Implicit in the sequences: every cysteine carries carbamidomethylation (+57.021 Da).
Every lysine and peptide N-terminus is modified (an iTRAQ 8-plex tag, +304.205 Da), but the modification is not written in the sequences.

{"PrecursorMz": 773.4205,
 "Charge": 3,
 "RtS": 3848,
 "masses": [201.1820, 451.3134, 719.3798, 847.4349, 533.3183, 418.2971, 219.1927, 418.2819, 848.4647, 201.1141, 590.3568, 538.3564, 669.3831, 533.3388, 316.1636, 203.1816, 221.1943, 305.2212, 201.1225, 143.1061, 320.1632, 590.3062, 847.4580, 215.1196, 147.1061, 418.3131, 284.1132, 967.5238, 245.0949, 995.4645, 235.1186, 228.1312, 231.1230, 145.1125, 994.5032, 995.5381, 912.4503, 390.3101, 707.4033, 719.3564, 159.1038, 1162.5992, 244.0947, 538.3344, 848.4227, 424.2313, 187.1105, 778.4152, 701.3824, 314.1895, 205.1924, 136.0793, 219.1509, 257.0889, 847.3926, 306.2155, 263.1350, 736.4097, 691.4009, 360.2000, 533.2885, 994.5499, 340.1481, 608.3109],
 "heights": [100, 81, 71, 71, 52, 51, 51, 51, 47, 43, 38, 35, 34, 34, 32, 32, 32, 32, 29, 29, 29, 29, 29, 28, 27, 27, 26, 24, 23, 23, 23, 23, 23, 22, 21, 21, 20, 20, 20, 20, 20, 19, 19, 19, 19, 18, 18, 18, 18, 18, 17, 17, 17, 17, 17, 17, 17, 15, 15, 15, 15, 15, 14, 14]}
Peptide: LDGEQFVSLLNEMSK 0.99
Mods: only the fixed ones; Formula: C88[13C]14H168N24[15N]2O32S; Mass error: -2.3 ppm; Explained intensity: 23%; Backbone bonds with an ion: 7 of 14; Observed mass: 2317.240 Da; Order not shown by the fragments: G3-E4, V7-E12, M13-S14
Matched peaks: 418.2971 b_1+, 451.3134 y_1+, 533.3183 b_2+, 669.3831 y_3+, 719.3798 b_4+, 736.4097 y_10++, 847.4349 b_5+, 994.5032 b_6+, 1162.5992 b_8-H2O+

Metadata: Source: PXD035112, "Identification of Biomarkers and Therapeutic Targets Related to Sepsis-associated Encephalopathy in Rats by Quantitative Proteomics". Material from Rattus norvegicus was analysed. Experimental condition: strain: Sprague-Dawley; material: whole brain tissue; time: 24 h after surgery; mixed groups: cecal ligation and puncture sepsis and sham surgery. Protease used: trypsin. Instrument: TripleTOF 5600.